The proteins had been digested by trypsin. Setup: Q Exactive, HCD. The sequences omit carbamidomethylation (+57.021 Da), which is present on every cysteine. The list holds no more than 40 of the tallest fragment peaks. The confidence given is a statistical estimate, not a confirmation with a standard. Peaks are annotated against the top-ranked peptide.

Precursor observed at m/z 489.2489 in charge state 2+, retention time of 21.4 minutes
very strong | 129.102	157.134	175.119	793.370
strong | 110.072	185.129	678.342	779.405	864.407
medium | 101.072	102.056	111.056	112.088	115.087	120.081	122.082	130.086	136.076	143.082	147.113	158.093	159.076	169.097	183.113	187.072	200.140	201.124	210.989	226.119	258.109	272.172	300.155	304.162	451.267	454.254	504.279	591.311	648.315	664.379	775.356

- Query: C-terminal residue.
  Residue: arginine (R).

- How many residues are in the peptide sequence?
  Number of residues: 9.

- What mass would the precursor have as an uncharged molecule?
  Subtract 1.00728 from the m/z and multiply the result by 2: 976.483 Da.

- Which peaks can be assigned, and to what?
  y(7)+ at 793.370, y(1)+ at 175.119, a(2)+ at 157.134, y(6)+ at 678.342, y(8)+ at 864.407, b(2)+ at 185.129, y(5)+ at 591.311, y(4)+ at 504.279, E immonium at 102.056, y(1)-NH3+ at 158.093, int AD-CO at 159.076, R-NH3 immonium at 112.088, b(3)+ at 300.155, int AD at 187.072, int SI at 201.124, y(2)+ at 304.162, y(7)-H2O+ at 775.356, int SI-H2O at 183.113

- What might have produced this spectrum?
  LADSSSIER
How sure: 0.99
Close rivals: none in contention

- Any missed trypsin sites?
  It has none.

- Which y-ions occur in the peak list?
  y1, y2, y4, y5, y6, y7 and y8.

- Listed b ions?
  b2 and b3.

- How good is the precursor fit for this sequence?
  The error is +0.7 ppm, given a calculated m/z of 489.2485.